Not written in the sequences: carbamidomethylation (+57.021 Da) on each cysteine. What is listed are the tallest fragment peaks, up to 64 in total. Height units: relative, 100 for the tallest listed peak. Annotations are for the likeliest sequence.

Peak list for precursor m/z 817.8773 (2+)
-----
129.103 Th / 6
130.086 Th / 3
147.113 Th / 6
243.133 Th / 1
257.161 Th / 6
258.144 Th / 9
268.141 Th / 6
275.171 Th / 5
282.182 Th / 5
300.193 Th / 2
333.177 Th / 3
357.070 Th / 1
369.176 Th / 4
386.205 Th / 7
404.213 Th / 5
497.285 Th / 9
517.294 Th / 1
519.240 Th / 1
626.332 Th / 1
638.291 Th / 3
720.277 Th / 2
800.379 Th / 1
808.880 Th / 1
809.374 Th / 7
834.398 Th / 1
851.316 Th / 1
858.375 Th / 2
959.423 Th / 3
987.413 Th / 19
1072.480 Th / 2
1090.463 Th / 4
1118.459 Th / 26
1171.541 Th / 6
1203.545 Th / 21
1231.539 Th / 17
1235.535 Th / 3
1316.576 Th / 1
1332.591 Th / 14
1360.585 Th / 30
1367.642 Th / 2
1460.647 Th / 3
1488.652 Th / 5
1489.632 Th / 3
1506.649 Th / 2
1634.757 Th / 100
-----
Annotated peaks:
- y1-H2O, 129.103
- y1-NH3, 130.086
- y1, 147.113
- internal IE, 243.133
- y2-H2O, 257.161
- y2-NH3, 258.144
- b2, 268.141
- y2, 275.171
- y3-H2O, 386.205
- y3, 404.213
- y4, 517.294
- b6, 638.291
- p-H2O++, 808.880
- p-NH3++, 809.374
- y7, 834.398
- b8, 858.375
- a9, 959.423
- b9, 987.413
- a10, 1090.463
- b10, 1118.459
- a11, 1203.545
- b11, 1231.539
- a12, 1332.591
- b12, 1360.585
- a13, 1460.647
- b13, 1488.652
- p, 1634.757
Interpretation: [-17.0265]-QRPGSEYGEMIEQK
Reliability: confident, 99%
PTMs: cyclisation to pyroglutamate on the N-terminus; Chemical formula: C69H107N19O25S; Error: -0.4 ppm; Matched intensity: 86%; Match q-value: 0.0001; Species: Trichoplusia ni; Precursor neutral mass: 1633.740 Da

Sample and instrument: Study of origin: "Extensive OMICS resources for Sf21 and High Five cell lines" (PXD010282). Species listed for the study: Spodoptera frugiperda and Trichoplusia ni. Recorded for this sample: strain: High Five; material: cells; extract: tryptic peptides, high pH reversed-phase prefractionated; method: MaxQuant Andromeda peak list, HCD FTMS. Enzyme used for proteolysis: trypsin. These are deconvoluted peaks, so an ion of higher charge, the precursor included, can appear at its 1+ m/z.